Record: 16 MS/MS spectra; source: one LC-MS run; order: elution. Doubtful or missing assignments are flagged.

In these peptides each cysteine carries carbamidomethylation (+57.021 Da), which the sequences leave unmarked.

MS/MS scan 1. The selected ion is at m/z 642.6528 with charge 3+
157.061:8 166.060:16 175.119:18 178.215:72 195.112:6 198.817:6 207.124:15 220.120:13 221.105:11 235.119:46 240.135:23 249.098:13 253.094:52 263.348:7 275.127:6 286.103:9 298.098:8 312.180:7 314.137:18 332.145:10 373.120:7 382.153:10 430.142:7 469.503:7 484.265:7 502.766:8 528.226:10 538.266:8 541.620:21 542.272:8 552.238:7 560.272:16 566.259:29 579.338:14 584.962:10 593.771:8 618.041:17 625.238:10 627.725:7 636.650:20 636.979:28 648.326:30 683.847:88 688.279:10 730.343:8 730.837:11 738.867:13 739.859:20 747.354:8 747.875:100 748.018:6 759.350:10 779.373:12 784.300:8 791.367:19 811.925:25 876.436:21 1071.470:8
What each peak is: 175.119 -> y1 +R, 648.326 -> y12++, 683.847 -> y13++ +A, 747.875 -> y14++ +Q, 811.925 -> y15++ +K, 541.620 -> y15+++, 560.272 -> b5, 876.436 -> b17++, 738.867 -> y14-H2O++, 157.061 -> b2-H2O, 286.103 -> b3-H2O, 636.650 -> parent-H2O+++, 636.979 -> parent-NH3+++
Likeliest peptide: SSEKQASSNSLRGQGSFR [fairly high, 90%]
Modified residues: none
Matched intensity: 39%
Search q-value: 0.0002
Protein: Complement component C9 (C9, F7GRY2)
Residues the ladder does not order: S1-E3, S7-F17

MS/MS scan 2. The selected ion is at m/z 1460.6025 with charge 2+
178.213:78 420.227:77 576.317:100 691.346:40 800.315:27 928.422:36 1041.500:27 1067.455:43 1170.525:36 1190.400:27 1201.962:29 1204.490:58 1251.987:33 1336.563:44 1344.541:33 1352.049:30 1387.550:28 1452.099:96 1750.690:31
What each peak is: 420.227 -> y3 +WSK, 576.317 -> y5 +GV, 691.346 -> y6 +D, 1067.455 -> y9 +CSE, 1204.490 -> y10 +H, 1750.690 -> y15, 800.315 -> b7, 928.422 -> b8 +K, 1041.500 -> b9 +I, 1170.525 -> b10 +E, 1387.550 -> b24++, 1452.099 -> parent-NH3++
Likeliest peptide: FACNSGYKIEGDNEMHCSEDGVWSK [fairly high, 90%]
Modified residues: only the fixed ones
Matched intensity: 69%
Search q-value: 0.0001
Residues the ladder does not order: F1-Y7, G11-M15, C17-E19, G21-V22, W23-S24

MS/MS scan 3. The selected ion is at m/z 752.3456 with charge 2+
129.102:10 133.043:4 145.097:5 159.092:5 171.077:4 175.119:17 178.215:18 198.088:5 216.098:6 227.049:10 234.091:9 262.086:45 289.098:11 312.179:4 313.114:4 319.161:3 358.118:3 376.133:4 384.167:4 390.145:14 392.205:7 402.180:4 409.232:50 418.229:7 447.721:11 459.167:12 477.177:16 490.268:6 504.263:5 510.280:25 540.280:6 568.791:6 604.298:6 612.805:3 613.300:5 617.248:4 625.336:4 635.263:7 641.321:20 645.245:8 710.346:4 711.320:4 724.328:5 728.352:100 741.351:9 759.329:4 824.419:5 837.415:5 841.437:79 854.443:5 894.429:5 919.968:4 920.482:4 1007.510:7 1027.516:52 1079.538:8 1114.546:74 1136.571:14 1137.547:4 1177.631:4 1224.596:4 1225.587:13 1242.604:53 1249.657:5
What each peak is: 175.119 -> y1 +R, 312.179 -> y2 +H, 409.232 -> y3 +P, 510.280 -> y4 +T, 641.321 -> y5 +M, 728.352 -> y6 +S, 841.437 -> y7 +L, 1027.516 -> y8 +W, 1114.546 -> y9 +S, 1242.604 -> y10 +Q, 262.086 -> b2 +TC, 390.145 -> b3 +Q, 477.177 -> b4 +S, 392.205 -> y3-NH3, 710.346 -> y6-H2O, 711.320 -> y6-NH3, 1224.596 -> y10-H2O, 1225.587 -> y10-NH3, 612.805 -> y10-H2O++, 613.300 -> y10-NH3++, 459.167 -> b4-H2O, 645.245 -> b5-H2O, 234.091 -> a2, 198.088 -> int(QS-H2O), 216.098 -> int(QS), 289.098 -> int(CQ), 384.167 -> int(QSW-H2O), 402.180 -> int(QSW), 133.043 -> immonium C(cam), 159.092 -> immonium W
Likeliest peptide: TCQSWLSMTPHR [high, 99%]
Modified residues: only the fixed ones
Matched intensity: 76%
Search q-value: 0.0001
Residues the ladder does not order: T1-C2
Another precursor seems to contribute: KAEEEHLGILGPQLHADVGDK [z=3] - 319.161 -> y3, 418.229 -> y4, 604.298 -> y6, 724.328 -> b6, 741.351 -> y7, 837.415 -> b7, 854.443 -> y8, 894.429 -> b8, 1136.571 -> y11, 1177.631 -> b11, 1249.657 -> y12

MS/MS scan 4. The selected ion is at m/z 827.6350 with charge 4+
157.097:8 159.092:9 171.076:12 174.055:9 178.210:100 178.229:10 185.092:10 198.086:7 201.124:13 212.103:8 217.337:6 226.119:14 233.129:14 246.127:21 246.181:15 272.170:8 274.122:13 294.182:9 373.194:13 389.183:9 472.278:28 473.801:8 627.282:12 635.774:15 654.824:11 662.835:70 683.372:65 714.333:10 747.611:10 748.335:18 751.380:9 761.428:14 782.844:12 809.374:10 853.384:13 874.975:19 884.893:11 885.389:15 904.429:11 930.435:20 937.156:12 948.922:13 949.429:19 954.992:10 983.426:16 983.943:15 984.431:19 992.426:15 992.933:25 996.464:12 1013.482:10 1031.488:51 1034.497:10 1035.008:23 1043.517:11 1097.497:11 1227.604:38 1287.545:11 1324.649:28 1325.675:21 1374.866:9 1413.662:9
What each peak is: 246.181 -> y2 +VK, 472.278 -> y4 +PE, 683.372 -> y6 +PN, 930.435 -> y8 +SC, 1031.488 -> y9 +T, 1227.604 -> y11 +PV, 1324.649 -> y12 +P, 662.835 -> y12++, 635.774 -> b13++, 748.335 -> b15++ +PQ, 884.893 -> b17++ +CL, 948.922 -> b18++ +Q, 992.426 -> b19++ +S, 1013.482 -> y9-H2O, 983.426 -> b19-H2O++, 294.182 -> int(PPV), 159.092 -> immonium W, 885.389 -> b17++ isotope, 949.429 -> b18++ isotope, 992.933 -> b19++ isotope
Likeliest peptide: SDSKGHGSWSGPSPQCLQSPPVTSCPNPEVK [fairly high, 90%]
Modified residues: only the fixed ones
Matched intensity: 45%
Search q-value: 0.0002
Residues the ladder does not order: S1-S13, P14-Q15, C16-L17, P21-V22, S24-C25, P26-N27, P28-E29, V30-K31

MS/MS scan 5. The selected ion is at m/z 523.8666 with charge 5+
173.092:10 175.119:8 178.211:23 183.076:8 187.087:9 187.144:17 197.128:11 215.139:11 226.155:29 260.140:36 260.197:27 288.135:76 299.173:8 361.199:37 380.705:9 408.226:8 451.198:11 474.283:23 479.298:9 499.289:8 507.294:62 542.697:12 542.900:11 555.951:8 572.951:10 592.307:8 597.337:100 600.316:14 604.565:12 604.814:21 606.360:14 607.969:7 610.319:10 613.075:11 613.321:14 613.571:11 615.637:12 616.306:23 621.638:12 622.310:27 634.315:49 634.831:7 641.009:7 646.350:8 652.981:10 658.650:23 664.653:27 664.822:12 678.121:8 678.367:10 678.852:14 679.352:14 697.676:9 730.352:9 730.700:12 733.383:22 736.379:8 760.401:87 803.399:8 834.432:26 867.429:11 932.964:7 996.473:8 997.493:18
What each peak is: 175.119 -> y1 +R, 361.199 -> y2 +W, 474.283 -> y3 +I, 634.315 -> y4 +C, 733.383 -> y5 +V, 834.432 -> y6 +T, 997.493 -> y7 +Y, 803.399 -> y12++, 867.429 -> y13++ +Q, 621.638 -> y14+++ +E, 996.473 -> y15++ +E, 664.653 -> y15+++, 697.676 -> y16+++ +V, 730.700 -> y17+++ +V, 616.306 -> y4-H2O, 183.076 -> b2-H2O, 408.226 -> b4-H2O, 507.294 -> b5-H2O, 606.360 -> b6-H2O, 932.964 -> b16-H2O++, 173.092 -> a2
Likeliest peptide: EAPKVVEEQESRVHYTVCIWR [high, 99%]
Modified residues: only the fixed ones
Matched intensity: 34%
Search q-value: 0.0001
Residues the ladder does not order: E1-K4, E10-H14

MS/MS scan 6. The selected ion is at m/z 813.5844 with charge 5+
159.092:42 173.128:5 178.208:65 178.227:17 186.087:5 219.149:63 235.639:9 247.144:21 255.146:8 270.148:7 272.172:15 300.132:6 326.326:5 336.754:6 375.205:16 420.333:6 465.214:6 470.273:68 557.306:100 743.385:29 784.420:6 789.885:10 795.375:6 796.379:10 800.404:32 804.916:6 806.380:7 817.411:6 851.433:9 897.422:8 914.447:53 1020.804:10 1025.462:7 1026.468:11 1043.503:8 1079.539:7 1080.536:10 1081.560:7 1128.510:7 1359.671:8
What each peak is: 272.172 -> y2 +PR, 470.273 -> y4 +PT, 235.639 -> y4++, 557.306 -> y5 +S, 743.385 -> y6 +W, 800.404 -> y7 +G, 914.447 -> y8 +N, 1043.503 -> y9 +E, 247.144 -> b2 +FV, 375.205 -> b3 +Q, 255.146 -> y2-NH3, 270.148 -> y5-H2O++, 897.422 -> y8-NH3, 1026.468 -> y9-NH3, 219.149 -> a2, 186.087 -> int(QG), 300.132 -> int(QGN), 159.092 -> immonium W
Likeliest peptide: FVQGNTVEVSCHPGYSLPKEQTTVTCTENGWSPTPR [fairly high, 90%]
Modified residues: only the fixed ones
Matched intensity: 69%
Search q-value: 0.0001
Residues the ladder does not order: F1-V2, G4-T27, P33-T34, P35-R36

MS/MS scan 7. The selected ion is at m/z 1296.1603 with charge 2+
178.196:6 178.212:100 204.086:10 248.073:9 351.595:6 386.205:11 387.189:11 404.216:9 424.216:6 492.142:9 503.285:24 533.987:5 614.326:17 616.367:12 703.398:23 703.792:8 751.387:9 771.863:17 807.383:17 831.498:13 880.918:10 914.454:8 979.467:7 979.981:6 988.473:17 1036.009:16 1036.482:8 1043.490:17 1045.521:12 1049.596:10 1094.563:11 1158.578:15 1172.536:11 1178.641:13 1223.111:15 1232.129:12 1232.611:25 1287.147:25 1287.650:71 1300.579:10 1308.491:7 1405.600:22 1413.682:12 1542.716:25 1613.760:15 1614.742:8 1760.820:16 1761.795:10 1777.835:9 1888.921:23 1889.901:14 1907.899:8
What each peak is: 404.216 -> y3 +QEK, 503.285 -> y4 +V, 616.367 -> y5 +I, 703.398 -> y6 +S, 831.498 -> y7 +K, 1049.596 -> y9 +AF, 1178.641 -> y10 +E, 614.326 -> b5, 751.387 -> b6 +H, 914.454 -> b7 +Y, 1043.490 -> b8 +E, 1172.536 -> b9 +E, 1300.579 -> b10 +Q, 1413.682 -> b11 +I, 1542.716 -> b12 +E, 771.863 -> b12++, 1613.760 -> b13 +A, 807.383 -> b13++, 1760.820 -> b14 +F, 880.918 -> b14++, 1888.921 -> b15 +K, 988.473 -> b16++ +S, 1094.563 -> b18++ +IV, 1158.578 -> b19++ +Q, 1223.111 -> b20++ +E, 386.205 -> y3-H2O, 387.189 -> y3-NH3, 1045.521 -> y17-NH3++, 979.467 -> b16-H2O++, 979.981 -> b16-NH3++, 1036.009 -> b17-H2O++, 1287.147 -> parent-H2O++, 1287.650 -> parent-NH3++
Likeliest peptide: NLRTEHYEEQIEAFKSIVQEK [high, 99%]
Modified residues: none
Matched intensity: 65%
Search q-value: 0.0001
Protein: Complement component C9 (C9, F7GRY2)
Residues the ladder does not order: N1-E5

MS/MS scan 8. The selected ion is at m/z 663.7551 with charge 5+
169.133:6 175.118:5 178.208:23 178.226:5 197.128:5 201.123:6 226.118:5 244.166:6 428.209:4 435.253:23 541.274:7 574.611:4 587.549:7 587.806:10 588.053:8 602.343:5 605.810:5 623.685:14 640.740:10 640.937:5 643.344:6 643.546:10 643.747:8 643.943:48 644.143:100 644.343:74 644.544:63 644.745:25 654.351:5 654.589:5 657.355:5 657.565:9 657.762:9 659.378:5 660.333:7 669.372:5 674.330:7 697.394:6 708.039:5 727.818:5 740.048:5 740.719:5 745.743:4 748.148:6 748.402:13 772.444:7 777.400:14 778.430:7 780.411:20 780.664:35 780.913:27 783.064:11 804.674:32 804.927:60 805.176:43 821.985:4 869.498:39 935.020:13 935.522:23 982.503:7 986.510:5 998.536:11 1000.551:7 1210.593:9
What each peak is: 175.118 -> y1 +R, 602.343 -> y4 +QIW, 772.444 -> y6 +GL, 869.498 -> y7 +P, 435.253 -> y7++, 998.536 -> y8 +E, 821.985 -> y14++, 935.020 -> y16++ +PE, 623.685 -> y16+++, 669.372 -> y17+++ +H, 778.430 -> y20+++ +VVE, 643.943 -> y28^5, 197.128 -> b2 +VP, 541.274 -> b10++, 169.133 -> a2, 644.143 -> y28^5 isotope, 644.343 -> y28^5 2nd isotope, 644.544 -> y28^5 3rd isotope, 935.522 -> y16++ isotope
Likeliest peptide: VPEARPNSMVVEHPEFLKAGKEPGLQIWR [fairly high, 90%]
Modified residues: none
Matched intensity: 47%
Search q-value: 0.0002
Protein: Gelsolin (GSN, F7HP21)
Residues the ladder does not order: E3-M9, V11-E12, P14-E15, F16-K21, G24-L25, Q26-W28

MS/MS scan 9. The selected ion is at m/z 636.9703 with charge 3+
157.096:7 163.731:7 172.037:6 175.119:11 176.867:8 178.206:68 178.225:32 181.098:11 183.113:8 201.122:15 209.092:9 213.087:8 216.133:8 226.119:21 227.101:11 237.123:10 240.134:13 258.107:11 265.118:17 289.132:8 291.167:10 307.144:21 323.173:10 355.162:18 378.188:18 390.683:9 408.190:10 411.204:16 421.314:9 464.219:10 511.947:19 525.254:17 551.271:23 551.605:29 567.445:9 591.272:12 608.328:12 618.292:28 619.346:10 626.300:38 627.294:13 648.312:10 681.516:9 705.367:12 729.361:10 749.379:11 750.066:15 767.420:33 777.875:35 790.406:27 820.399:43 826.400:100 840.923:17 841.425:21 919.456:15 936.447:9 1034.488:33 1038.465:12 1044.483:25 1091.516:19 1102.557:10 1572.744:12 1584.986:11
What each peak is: 307.144 -> y2 +CK, 525.254 -> y4 +FA, 626.300 -> y5 +T, 1044.483 -> y9, 591.272 -> y10++ +H, 729.361 -> y12++ +YI, 777.875 -> y13++ +P, 826.400 -> y14++ +P, 551.271 -> y14+++, 258.107 -> b3 +GAE, 355.162 -> b4 +P, 289.132 -> y2-H2O, 551.605 -> y14+++ isotope
Likeliest peptide: GAEPPYIHGDFVTFACK [high, 99%]
Modified residues: only the fixed ones
Matched intensity: 31%
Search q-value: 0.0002
Residues the ladder does not order: G1-E3, Y6-I7, G9-V12, F14-A15, C16-K17

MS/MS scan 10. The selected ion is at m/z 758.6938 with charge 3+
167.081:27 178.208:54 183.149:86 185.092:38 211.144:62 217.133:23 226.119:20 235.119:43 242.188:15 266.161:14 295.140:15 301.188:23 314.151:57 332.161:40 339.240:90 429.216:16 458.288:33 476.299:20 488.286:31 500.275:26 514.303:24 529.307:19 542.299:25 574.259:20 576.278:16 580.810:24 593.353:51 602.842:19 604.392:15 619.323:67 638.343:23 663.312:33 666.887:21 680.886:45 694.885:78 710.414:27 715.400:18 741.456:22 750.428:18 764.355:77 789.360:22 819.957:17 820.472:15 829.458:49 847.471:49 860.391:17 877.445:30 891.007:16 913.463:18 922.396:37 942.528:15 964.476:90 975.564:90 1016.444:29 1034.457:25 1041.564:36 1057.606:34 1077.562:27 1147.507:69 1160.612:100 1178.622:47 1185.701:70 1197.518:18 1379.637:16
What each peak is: 576.278 -> y4, 663.312 -> y5 +S, 332.161 -> y5++, 764.355 -> y6 +T, 877.445 -> y7 +L, 964.476 -> y8 +S, 1077.562 -> y9 +L, 789.360 -> b7, 860.391 -> b8 +A, 1034.457 -> b10 +SS, 1197.518 -> b11 +Y, 1016.444 -> b10-H2O, 1379.637 -> b13-H2O
Likeliest peptide: [Gln->pyro-Glu]-QSNNKYAASSYLSLTSDQWK [fairly high, 90%]
Modified residues: cyclisation to pyroglutamate on the N-terminus
Matched intensity: 19%
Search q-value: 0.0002
Residues the ladder does not order: Q1-A7, D17-K20

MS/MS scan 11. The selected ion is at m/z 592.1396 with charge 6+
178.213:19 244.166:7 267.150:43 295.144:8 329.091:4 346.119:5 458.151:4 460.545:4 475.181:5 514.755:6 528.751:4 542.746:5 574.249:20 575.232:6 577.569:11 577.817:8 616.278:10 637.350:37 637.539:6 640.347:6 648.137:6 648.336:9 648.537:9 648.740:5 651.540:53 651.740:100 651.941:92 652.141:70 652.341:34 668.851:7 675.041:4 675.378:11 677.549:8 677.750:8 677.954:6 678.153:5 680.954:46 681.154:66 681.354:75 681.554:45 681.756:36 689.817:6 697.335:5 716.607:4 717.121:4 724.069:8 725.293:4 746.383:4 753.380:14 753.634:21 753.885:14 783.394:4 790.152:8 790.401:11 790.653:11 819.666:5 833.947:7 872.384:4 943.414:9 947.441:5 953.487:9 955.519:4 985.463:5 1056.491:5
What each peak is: 244.166 -> y2 +PK, 955.519 -> y15++, 637.350 -> y15+++, 675.041 -> y16+++ +L, 724.069 -> y17+++ +F, 295.144 -> b2 +FF, 689.817 -> b11++, 985.463 -> b16++, 267.150 -> a2
Likeliest peptide: FFAREPQDSYHFLPFSLPHRRPHFFFPK [low, 60%]

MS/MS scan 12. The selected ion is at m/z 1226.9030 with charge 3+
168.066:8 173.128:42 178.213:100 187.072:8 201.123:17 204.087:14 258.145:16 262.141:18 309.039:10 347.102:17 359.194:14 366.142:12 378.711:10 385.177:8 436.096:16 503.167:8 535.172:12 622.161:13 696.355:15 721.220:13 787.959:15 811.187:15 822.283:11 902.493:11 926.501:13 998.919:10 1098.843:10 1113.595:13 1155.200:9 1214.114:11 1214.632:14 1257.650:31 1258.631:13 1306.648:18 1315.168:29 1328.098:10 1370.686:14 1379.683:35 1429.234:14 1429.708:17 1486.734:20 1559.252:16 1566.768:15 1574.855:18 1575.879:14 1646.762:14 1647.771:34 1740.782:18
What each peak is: 262.141 -> y2 +DK, 696.355 -> y6, 1574.855 -> y14, 1214.114 -> y21++, 1257.650 -> y22++ +S, 1315.168 -> y23++ +D, 1379.683 -> y24++ +E, 1429.234 -> y25++ +V, 1486.734 -> y26++ +D, 1566.768 -> y27++ +C, 1646.762 -> y28++ +C, 201.123 -> b2 +SL, 258.145 -> b3 +G, 822.283 -> b7, 1306.648 -> y23-NH3++, 1370.686 -> y24-H2O++, 173.128 -> a2, 187.072 -> int(GE), 347.102 -> int(GEC), 436.096 -> int(CCD)
Likeliest peptide: SLGECCDVEDSTTCFNTKGPLLKQELSSFIDK [fairly high, 90%]
Modified residues: only the fixed ones
Matched intensity: 46%
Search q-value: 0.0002
Protein: Vitamin D-binding protein (GC, F6WR51)
Residues the ladder does not order: S1-L2, T12-K18, G19-L26, S27-I30, D31-K32

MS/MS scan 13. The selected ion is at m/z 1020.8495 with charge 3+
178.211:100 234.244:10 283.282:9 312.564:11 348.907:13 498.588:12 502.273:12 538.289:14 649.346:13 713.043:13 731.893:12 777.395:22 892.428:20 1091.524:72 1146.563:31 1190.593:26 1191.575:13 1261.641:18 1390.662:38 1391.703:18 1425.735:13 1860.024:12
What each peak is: 502.273 -> y5, 649.346 -> y6 +F, 777.395 -> y7 +Q, 892.428 -> y8 +D, 1091.524 -> y10 +AQ, 1190.593 -> y11 +V, 1261.641 -> y12 +A, 1390.662 -> y13 +E, 1146.563 -> b10, 1425.735 -> b13-H2O
Likeliest peptide: ALVQAQHPDWPVTQVEAVAQDQFQGAAR [fairly high, 90%]
Modified residues: none
Matched intensity: 53%
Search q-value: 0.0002
Protein: Hyaluronidase (HYAL1, F7GHW3)
Residues the ladder does not order: A1-W10, P11-V15, A19-Q20, Q24-R28

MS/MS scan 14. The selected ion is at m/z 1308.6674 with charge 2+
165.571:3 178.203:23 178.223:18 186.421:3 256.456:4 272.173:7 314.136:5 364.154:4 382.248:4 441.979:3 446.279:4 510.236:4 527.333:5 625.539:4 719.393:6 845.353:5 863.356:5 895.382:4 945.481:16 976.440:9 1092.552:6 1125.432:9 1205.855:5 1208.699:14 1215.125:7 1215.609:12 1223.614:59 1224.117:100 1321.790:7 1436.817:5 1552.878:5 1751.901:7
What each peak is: 272.173 -> y2 +PR, 527.333 -> y5 +GVV, 1208.699 -> y11, 1321.790 -> y12 +L, 1436.817 -> y13 +D, 1223.614 -> y23++, 510.236 -> int(PPNNS), 1224.117 -> y23++ isotope
Likeliest peptide: AVPPNNSNAAEDDLPTLELQGVVPR [fairly high, 90%]
Modified residues: none
Matched intensity: 54%
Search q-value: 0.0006
Residues the ladder does not order: A1-V2, P3-D12, P15-Q20, G21-V23, P24-R25

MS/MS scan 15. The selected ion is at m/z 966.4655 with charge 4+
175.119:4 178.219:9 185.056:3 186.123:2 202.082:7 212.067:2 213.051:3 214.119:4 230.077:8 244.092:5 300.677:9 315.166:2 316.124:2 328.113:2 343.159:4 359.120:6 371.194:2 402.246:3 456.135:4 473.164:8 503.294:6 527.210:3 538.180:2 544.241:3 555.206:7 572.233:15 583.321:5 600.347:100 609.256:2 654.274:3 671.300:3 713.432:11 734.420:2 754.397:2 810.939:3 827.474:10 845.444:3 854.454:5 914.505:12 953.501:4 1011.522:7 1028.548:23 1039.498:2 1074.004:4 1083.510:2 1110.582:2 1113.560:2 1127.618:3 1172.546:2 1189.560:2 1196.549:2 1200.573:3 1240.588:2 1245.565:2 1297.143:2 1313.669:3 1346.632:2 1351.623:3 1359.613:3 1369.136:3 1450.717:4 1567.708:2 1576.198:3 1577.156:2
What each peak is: 175.119 -> y1 +R, 402.246 -> y3 +NL, 503.294 -> y4 +T, 600.347 -> y5 +P, 300.677 -> y5++, 713.432 -> y6 +I, 827.474 -> y7 +N, 914.505 -> y8 +S, 1028.548 -> y9 +N, 1127.618 -> y10 +V, 230.077 -> b2 +DN, 359.120 -> b3 +E, 473.164 -> b4 +N, 572.233 -> b5 +V, 671.300 -> b6 +V, 583.321 -> y5-NH3, 1011.522 -> y9-NH3, 1110.582 -> y10-NH3, 212.067 -> b2-H2O, 213.051 -> b2-NH3, 456.135 -> b4-NH3, 555.206 -> b5-NH3, 654.274 -> b6-NH3, 1359.613 -> b23-H2O++, 202.082 -> a2, 186.123 -> int(NV-CO), 214.119 -> int(NV), 244.092 -> int(NE), 315.166 -> int(TVN), 316.124 -> int(NSN), 343.159 -> int(ENV)
Likeliest peptide: DNENVVNEYSSDLEKHQLYIDETVNSNIPTNLR [fairly high, 90%]
Modified residues: none
Matched intensity: 75%
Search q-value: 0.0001
Residues the ladder does not order: D1-N2, N7-T23, N31-L32

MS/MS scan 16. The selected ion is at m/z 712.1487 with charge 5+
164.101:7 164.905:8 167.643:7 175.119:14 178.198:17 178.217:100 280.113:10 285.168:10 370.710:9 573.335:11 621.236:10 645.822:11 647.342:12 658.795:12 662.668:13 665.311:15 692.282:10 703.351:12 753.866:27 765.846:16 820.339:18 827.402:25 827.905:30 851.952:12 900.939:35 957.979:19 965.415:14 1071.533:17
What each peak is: 175.119 -> y1 +R, 645.822 -> y11++, 703.351 -> y12++ +D, 753.866 -> y13++ +T, 827.402 -> y14++ +F, 900.939 -> y15++ +F, 1071.533 -> y18++ +DLL, 285.168 -> b2 +QR, 658.795 -> b12++, 765.846 -> b14++ +VD, 827.905 -> y14++ isotope
Likeliest peptide: QRPPDFDTSSNAVDLLFFTDESGDSRGWKLR [fairly high, 90%]
Modified residues: none
Matched intensity: 42%
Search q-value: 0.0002
Residues the ladder does not order: Q1-R2, P3-A12, E21-L30

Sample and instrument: Sample species: Macaca mulatta. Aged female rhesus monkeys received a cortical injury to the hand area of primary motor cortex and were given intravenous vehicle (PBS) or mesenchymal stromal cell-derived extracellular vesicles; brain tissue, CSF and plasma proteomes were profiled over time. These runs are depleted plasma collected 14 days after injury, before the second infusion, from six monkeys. High Select depletion of abundant plasma proteins, detergent-cocktail extraction, precipitation and on-pellet trypsin digestion (SEPOD); nano-LC on 65 cm CSH C18 column, 180 min gradient, Orbitrap Fusion Lumos DDA, 240k MS1, HCD MS2 in Orbitrap. Recorded for this sample: material: depleted plasma; health: cortical injury of primary motor cortex; time: 14 days after injury (before second infusion). For digestion, trypsin was used. Mass spectrometer: Orbitrap Fusion Lumos. Fragmentation method: HCD.